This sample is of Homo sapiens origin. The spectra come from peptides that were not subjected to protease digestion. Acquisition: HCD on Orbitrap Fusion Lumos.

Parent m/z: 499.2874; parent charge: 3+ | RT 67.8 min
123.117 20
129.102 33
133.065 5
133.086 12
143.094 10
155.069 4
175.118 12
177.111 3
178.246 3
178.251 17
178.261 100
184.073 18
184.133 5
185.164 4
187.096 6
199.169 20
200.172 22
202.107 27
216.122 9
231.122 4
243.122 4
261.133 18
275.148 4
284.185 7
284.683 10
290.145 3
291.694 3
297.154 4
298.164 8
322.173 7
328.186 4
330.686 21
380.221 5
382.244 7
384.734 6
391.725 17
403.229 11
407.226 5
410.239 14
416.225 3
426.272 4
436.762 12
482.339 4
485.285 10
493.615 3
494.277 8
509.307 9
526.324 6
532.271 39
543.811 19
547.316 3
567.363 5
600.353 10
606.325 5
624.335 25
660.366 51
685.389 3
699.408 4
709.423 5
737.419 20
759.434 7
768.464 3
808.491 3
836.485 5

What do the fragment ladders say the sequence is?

The 3+ precursor at m/z 499.2874 corresponds to a neutral mass of 1494.840 Da.

y fragments, read from the C-terminus, starting with one water and one proton (19.018):
y1 175.118: +156.100 = R
y2 290.145: +115.027 = D
y3 403.229: +113.084 = L/I
y4 532.271: +129.042 = E
y5 660.366: +128.095 = K
y6 759.434: +99.068 = V
The last y ion falls 736.41 short of MH+, which corresponds to a gap, left open

Stepping through the b ions from the N-terminus, beginning from a proton (1.007):
b? 297.154: +296.147 = a gap, left open
b? 410.239: +113.085 = L/I
b? 509.307: +99.068 = V
b? 624.335: +115.028 = D
b? 737.419: +113.084 = L/I
b? 836.485: +99.066 = V

These singly charged ions give only part of the sequence: (296.147 Da)LVDLVKELDR. Read L as L or I.

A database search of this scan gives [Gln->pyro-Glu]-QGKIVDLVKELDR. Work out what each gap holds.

Gap 296.147 -> [Gln->pyro-Glu]-QGK (296.148)
The peptide's calculated mass is 1494.841 Da.

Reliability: 0.99
What each peak is:
175.12,y1
290.15,y2
297.15,b3
322.17,y5-NH3++
328.19,internal-IVD
330.69,y5++
380.22,y6++
382.24,a4
403.23,y3
410.24,b4
436.76,y7++
493.62,prec-NH3+++
494.28,y8++
509.31,b5
532.27,y4
543.81,y9++
547.32,b10++
600.35,y10++
606.33,b6-H2O
624.34,b6
660.37,y5
709.42,a7
737.42,b7
759.43,y6
808.49,a8
836.49,b8